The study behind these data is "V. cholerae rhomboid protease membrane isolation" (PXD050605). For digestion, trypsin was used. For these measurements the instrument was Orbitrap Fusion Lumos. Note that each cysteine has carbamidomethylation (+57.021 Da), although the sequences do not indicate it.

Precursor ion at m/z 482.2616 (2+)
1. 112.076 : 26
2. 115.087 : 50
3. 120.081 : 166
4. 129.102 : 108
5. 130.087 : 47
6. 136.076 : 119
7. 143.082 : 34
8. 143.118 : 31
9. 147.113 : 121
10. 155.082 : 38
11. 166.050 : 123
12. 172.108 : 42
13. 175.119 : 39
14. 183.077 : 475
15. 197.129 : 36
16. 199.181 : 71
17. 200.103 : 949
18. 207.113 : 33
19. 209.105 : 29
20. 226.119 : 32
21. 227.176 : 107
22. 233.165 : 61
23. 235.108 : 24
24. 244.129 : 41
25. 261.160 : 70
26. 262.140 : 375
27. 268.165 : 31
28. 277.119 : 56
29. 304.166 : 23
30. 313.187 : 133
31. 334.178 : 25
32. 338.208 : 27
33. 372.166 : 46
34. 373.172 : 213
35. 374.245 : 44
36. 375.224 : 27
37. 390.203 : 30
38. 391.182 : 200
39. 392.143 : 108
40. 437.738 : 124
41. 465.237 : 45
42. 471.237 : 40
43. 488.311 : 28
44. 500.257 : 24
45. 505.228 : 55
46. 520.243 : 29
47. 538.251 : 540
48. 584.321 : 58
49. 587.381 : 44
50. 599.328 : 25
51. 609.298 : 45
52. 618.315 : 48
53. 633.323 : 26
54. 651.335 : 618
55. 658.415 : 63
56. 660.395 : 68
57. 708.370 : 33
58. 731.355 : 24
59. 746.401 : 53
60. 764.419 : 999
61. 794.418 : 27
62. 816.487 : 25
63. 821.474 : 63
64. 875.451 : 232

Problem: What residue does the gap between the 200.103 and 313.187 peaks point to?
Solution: Difference 113.084, in line with leucine or isoleucine (L/I) (residue mass 113.084).

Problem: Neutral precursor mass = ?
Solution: Neutral mass = 2 × (m/z − 1.00728) = 962.509 Da.

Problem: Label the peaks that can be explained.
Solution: y1 +K at 147.113; y2 +D at 262.140; y3 +E at 391.182; y4 +F at 538.251; y5 +L at 651.335; y6 +I at 764.419; b2 +AQ at 200.103; b3 +I at 313.187; y1-H2O at 129.102; y1-NH3 at 130.087; y2-H2O at 244.129; y3-H2O at 373.172; y4-H2O at 520.243; y5-H2O at 633.323; y7-NH3 at 875.451; y7-H2O++ at 437.738; b2-NH3 at 183.077; a2 at 172.108; internal-IL-CO at 199.181; internal-IL at 227.176; internal-LF-CO at 233.165; internal-LF at 261.160; internal-FE at 277.119; internal-ILF at 374.245; internal-LFE at 390.203; internal-FED at 392.143; internal-LFED at 505.228; Imm-F at 120.081

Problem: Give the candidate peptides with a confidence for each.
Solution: AQILFEDK - near certain, 99%

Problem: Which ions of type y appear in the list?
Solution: y1, y2, y3, y4, y5 and y6.